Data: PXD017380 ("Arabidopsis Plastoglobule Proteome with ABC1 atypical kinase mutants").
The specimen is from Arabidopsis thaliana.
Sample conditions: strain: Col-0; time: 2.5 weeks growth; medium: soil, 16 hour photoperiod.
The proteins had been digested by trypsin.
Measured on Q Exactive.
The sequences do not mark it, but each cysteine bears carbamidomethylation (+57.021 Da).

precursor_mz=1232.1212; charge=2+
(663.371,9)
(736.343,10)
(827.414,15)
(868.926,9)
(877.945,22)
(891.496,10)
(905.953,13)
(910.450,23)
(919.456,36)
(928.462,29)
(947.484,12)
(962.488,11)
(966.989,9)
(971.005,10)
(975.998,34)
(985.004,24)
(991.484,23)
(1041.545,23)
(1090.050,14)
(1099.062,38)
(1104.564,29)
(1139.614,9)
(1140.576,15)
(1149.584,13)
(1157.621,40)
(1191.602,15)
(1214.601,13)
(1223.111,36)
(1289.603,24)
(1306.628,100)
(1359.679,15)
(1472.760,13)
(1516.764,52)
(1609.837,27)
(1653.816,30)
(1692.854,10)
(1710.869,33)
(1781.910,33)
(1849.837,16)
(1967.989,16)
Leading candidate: GPLNNWATHLSDPLHTTIIDTF 99%
Mods: none
Elemental formula: C112H167N29O34
Theoretical neutral mass: 2462.2230 Da
Precursor error: +2.0 ppm
Explained intensity: 88%
Bond coverage: 16 of 21
Measured neutral mass: 2462.228 Da
Order not fixed by the main ion series: G1-N5, P13-L14
Explained peaks:
(663.371,9) (?)
(736.343,10) (b7-NH3)
(827.414,15) (b15++)
(868.926,9) (b16-H2O++)
(877.945,22) (b16++)
(891.496,10) (?)
(905.953,13) (?)
(910.450,23) (?)
(919.456,36) (b17-H2O++)
(928.462,29) (b17++)
(947.484,12) (y8)
(962.488,11) (?)
(966.989,9) (?)
(971.005,10) (?)
(975.998,34) (b18-H2O++)
(985.004,24) (b18++)
(991.484,23) (b9)
(1041.545,23) (b19++)
(1090.050,14) (b20-H2O++)
(1099.062,38) (b20++)
(1104.564,29) (b10)
(1139.614,9) (y10-H2O)
(1140.576,15) (b21-H2O++)
(1149.584,13) (b21++)
(1157.621,40) (y10)
(1191.602,15) (b11)
(1214.601,13) (?)
(1223.111,36) (prec-H2O++)
(1289.603,24) (b12-NH3)
(1306.628,100) (b12)
(1359.679,15) (y12)
(1472.760,13) (y13)
(1516.764,52) (b14)
(1609.837,27) (y14)
(1653.816,30) (b15)
(1692.854,10) (y15-H2O)
(1710.869,33) (y15)
(1781.910,33) (y16)
(1849.837,16) (?)
(1967.989,16) (y17)